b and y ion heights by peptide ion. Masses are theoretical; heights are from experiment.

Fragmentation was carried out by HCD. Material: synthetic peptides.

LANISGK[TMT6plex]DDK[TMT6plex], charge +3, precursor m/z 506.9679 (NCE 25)
185.128 [80] [b2]
299.171 [180] [b3]
376.276 [60] [y1]
412.255 [40] [b4]
457.287 [10] [b7 2+]
482.297 [30] [y4 2+]
491.303 [30] [y2]
499.287 [30] [b5]
510.808 [310] [y5 2+]
554.324 [1000] [y6 2+]
606.330 [60] [y3]
610.866 [180] [y7 2+]
667.888 [310] [y8 2+]
703.406 [80] [y9 2+]

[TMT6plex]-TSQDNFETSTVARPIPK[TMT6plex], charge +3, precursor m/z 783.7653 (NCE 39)
237.168 [10] [y2 2+]
331.218 [180] [b1]
376.276 [90] [y1]
418.250 [90] [b2]
420.287 [20] [y5 2+]
455.805 [30] [y6 2+]
473.328 [1000] [y2]
505.340 [20] [y7 2+]
546.308 [100] [b3]
555.863 [20] [y8 2+]
586.413 [40] [y3]
599.379 [30] [y9 2+]
649.903 [160] [y10 2+]
661.335 [350] [b4]
683.465 [320] [y4]
714.425 [40] [y11 2+]
775.378 [190] [b5]
787.959 [50] [y12 2+]
833.915 [120] [b13 2+]
839.566 [30] [y5]
844.980 [230] [y13 2+]
902.494 [60] [y14 2+]
910.604 [40] [y6]
922.447 [100] [b6]
938.984 [30] [b15 2+]
966.523 [60] [y15 2+]
1009.672 [20] [y7]
1010.039 [150] [y16 2+]
1051.489 [150] [b7]
1110.720 [10] [y8]
1152.537 [40] [b8]
1197.752 [50] [y9]
1239.569 [20] [b9]
1298.799 [60] [y10]
1340.617 [30] [b10]
1427.842 [40] [y11]
1439.685 [10] [b11]
1510.722 [20] [b12]

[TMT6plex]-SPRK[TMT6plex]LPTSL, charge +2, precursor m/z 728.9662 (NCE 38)
219.134 [70] [y2]
317.202 [900] [b1]
320.182 [40] [y3]
417.234 [330] [y4]
464.311 [510] [b4 2+]
520.853 [920] [b5 2+]
530.318 [70] [y5]
569.379 [170] [b6 2+]
570.356 [360] [b3]
570.869 [540] [y8 2+]
619.903 [710] [b7 2+]
663.419 [1000] [b8 2+]
887.576 [220] [y6]
1040.698 [130] [b5]
1140.730 [280] [y8]

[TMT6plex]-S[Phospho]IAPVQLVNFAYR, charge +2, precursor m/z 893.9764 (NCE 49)
175.119 [1000] [y1]
338.182 [200] [y2]
397.169 [540] [b1]
409.219 [170] [y3]
510.253 [30] [b2]
556.288 [150] [y4]
581.290 [410] [b3]
670.331 [100] [y5]
769.399 [70] [y6]
777.411 [100] [b5]
882.483 [50] [y7]
905.469 [70] [b6]
1010.542 [50] [y8]
1109.610 [30] [y9]
1206.663 [110] [y10]
1277.700 [40] [y11]
1390.784 [20] [y12]

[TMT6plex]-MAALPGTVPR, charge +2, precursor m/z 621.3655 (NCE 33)
175.119 [150] [y1]
272.172 [280] [y2]
361.211 [420] [b1]
371.240 [40] [y3]
432.248 [280] [b2]
503.285 [500] [b3]
529.309 [20] [y5]
616.369 [1000] [b4]
626.362 [550] [y6]
739.446 [110] [y7]
770.443 [60] [b6]
810.483 [190] [y8]
871.491 [230] [b7]
881.520 [370] [y9]
970.559 [140] [b8]

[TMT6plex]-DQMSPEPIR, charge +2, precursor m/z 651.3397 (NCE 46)
175.119 [1000] [y1]
288.203 [40] [y2]
345.197 [720] [b1]
385.256 [650] [y3]
473.256 [740] [b2]
514.298 [20] [y4]
604.296 [390] [b3]
611.351 [120] [y5]
691.328 [390] [b4]
698.383 [60] [y6]
788.381 [30] [b5]
829.424 [30] [y7]
917.424 [120] [b6]
957.482 [130] [y8]
1127.560 [10] [b8]

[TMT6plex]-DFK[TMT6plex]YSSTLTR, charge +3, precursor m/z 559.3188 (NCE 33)
175.119 [870] [y1]
276.167 [40] [y2]
345.197 [390] [b1]
389.251 [30] [y3]
425.265 [240] [b3 2+]
490.298 [30] [y4]
492.266 [60] [b2]
506.797 [240] [b4 2+]
550.313 [220] [b5 2+]
577.330 [90] [y5]
592.845 [170] [y8 2+]
593.829 [300] [b6 2+]
644.353 [1000] [b7 2+]
664.362 [150] [y6]
666.380 [800] [y9 2+]
700.895 [640] [b8 2+]
751.419 [650] [b9 2+]
827.426 [90] [y7]